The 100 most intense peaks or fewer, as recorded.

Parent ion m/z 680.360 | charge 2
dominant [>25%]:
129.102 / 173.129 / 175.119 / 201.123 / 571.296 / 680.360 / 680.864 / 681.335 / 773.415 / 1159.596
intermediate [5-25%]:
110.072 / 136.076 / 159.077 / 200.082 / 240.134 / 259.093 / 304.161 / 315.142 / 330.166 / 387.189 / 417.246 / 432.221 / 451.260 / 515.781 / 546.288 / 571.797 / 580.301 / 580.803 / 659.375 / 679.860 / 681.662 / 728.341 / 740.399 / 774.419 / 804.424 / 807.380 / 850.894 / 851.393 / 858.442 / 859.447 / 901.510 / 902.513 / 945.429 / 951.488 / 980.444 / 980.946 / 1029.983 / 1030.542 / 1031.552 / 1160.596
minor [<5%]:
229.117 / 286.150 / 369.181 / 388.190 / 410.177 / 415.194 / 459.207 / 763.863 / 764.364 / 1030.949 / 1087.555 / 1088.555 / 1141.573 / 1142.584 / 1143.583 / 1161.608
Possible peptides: {"TVEEKNLEIER": 0.99}
Calculated mass: 1358.7042 Da | Backbone bonds with an ion: 9 of 10 | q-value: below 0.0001 | From protein: Kinesin-like protein KIF22 (Kif22, Q3V300) | Location: 469-479 | Species: Mus musculus | Residues whose order the peaks leave open: T1-V2
Peak annotations: 175.12 y1 | 304.16 y2 | 417.25 y3 | 546.29 y4 | 659.38 y5 | 773.42 y6 | 901.51 y7 | 451.26 y7²⁺ | 515.78 y8²⁺ | 1159.60 y9 | 580.30 y9²⁺ | 201.12 b2 | 330.17 b3 | 459.21 b4 | 286.15 y2-H2O | 571.30 y9-H2O²⁺ | 173.13 a2 | 680.36 p²⁺ | 229.12 int(VE) | 259.09 int(EE) | 387.19 int(EEK) | 388.19 int(EEK) M+1 | 571.80 y9-H2O²⁺ M+1 | 580.80 y9²⁺ M+1 | 680.86 p²⁺ M+1 | 774.42 y6 M+1 | 902.51 y7 M+1 | 1160.60 y9 M+1 | 1161.61 y9 M+2

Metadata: Organism(s): Mus musculus. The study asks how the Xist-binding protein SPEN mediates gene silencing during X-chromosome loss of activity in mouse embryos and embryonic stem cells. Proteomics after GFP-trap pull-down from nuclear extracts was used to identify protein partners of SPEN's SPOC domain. Conditions of this sample: material: nuclear extract; extract: GFP-trap immunoprecipitate. Digestion of the proteins employed trypsin. Tandem mass spectra were obtained on Q Exactive HF-X by means of HCD fragmentation.